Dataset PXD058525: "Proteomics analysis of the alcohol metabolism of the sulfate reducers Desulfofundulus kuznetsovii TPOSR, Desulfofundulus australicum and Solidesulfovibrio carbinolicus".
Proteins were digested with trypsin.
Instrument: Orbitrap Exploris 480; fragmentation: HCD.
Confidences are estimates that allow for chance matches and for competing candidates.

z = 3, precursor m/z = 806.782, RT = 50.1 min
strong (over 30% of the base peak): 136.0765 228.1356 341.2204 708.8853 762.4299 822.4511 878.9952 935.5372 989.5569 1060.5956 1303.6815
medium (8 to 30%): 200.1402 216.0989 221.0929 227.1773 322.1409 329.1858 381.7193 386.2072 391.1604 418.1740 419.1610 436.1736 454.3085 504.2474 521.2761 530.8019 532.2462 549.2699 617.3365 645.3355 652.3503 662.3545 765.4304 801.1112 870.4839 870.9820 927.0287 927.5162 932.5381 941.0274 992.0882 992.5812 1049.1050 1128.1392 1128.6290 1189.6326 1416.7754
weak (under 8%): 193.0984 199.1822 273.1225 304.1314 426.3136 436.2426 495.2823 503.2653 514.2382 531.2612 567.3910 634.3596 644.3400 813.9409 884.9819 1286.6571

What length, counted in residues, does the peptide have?
Peptide length = 22 residues.

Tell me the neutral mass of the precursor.
A neutral mass of 2417.324 Da follows from (m/z − 1.00728) × 3.

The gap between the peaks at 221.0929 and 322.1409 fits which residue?
Spacing 101.0480 -> threonine (T), residue mass 101.0477.

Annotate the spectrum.
136.0765 is imm Y; 193.0984 is a2; 199.1822 is internal IL-CO; 200.1402 is internal NI-CO; 216.0989 is internal TN; 221.0929 is b2; 227.1773 is internal IL; 228.1356 is internal NI; 273.1225 is internal GTN; 304.1314 is b3-H2O; 322.1409 is b3; 329.1858 is internal TNI; 341.2204 is internal NIL; 381.7193 is y6++; 386.2072 is internal GTNI; 418.1740 is b4-H2O; 419.1610 is b4-NH3; 454.3085 is internal NILI; 495.2823 is y9++; 521.2761 is a5; 530.8019 is y10++; 531.2612 is b5-H2O; 532.2462 is b5-NH3; 549.2699 is b5; 634.3596 is a6; 644.3400 is b6-H2O; 652.3503 is y12++; 662.3545 is b6; 708.8853 is y13++; 762.4299 is y6; 765.4304 is y14++; 801.1112 is precursor-NH3+++; 813.9409 is y15-NH3++; 822.4511 is y15++; 870.4839 is y16-NH3++; 870.9820 is y16-NH3++ isotope; 878.9952 is y16++; 927.0287 is y17-NH3++; 932.5381 is y8; 935.5372 is y17++; 989.5569 is y9; 992.0882 is y18++; 992.5812 is y18++ isotope; 1049.1050 is y19++; 1060.5956 is y10; 1128.1392 is y21++; 1189.6326 is y11; 1286.6571 is y12-NH3; 1303.6815 is y12; 1416.7754 is y13

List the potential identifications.
YGTNILINILNEAGGLPTKNFR (very high)

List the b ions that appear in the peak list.
b2, b3, b5 and b6.

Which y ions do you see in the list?
y6, y8, y9, y10, y11, y12, y13, y14, y15, y16, y17, y18, y19 and y21.

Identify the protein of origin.
Aldehyde ferredoxin oxidoreductase (C3Y92_00790, A0A4V0YQC8, Solidesulfovibrio carbinolicus), residues 243 to 264.

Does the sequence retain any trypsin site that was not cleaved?
missed=1; after K19.